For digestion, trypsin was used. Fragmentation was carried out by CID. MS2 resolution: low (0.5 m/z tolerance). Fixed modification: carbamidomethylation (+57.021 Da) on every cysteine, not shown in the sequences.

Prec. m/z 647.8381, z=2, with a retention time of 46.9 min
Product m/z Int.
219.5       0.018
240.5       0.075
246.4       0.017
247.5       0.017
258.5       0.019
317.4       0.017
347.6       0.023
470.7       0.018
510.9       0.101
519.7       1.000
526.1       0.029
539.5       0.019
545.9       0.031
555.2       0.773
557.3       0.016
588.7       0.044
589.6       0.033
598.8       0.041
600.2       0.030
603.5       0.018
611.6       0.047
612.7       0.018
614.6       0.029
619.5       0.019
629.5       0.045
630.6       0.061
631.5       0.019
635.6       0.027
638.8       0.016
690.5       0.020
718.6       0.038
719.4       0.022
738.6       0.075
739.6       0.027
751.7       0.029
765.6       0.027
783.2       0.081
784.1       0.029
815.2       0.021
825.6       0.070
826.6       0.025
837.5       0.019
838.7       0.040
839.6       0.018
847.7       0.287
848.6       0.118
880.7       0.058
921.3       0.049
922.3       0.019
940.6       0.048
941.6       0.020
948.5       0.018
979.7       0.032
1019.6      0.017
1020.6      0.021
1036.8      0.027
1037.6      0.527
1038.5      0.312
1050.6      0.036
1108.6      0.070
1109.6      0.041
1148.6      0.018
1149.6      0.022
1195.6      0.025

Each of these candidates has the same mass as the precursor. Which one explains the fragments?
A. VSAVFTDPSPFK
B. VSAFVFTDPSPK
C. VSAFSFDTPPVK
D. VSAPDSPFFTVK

Candidate D.

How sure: confident
Fragment annotation: [(519.7, "y9++"), (555.2, "y10++"), (557.3, "b6"), (738.6, "y6"), (739.6, "y6 M+1"), (783.2, "b8-H2O"), (784.1, "b8-H2O M+1"), (825.6, "y7"), (826.6, "y7 M+1"), (940.6, "y8"), (941.6, "y8 M+1"), (1020.6, "y9-NH3"), (1037.6, "y9"), (1038.5, "y9 M+1"), (1108.6, "y10"), (1109.6, "y10 M+1"), (1195.6, "y11")]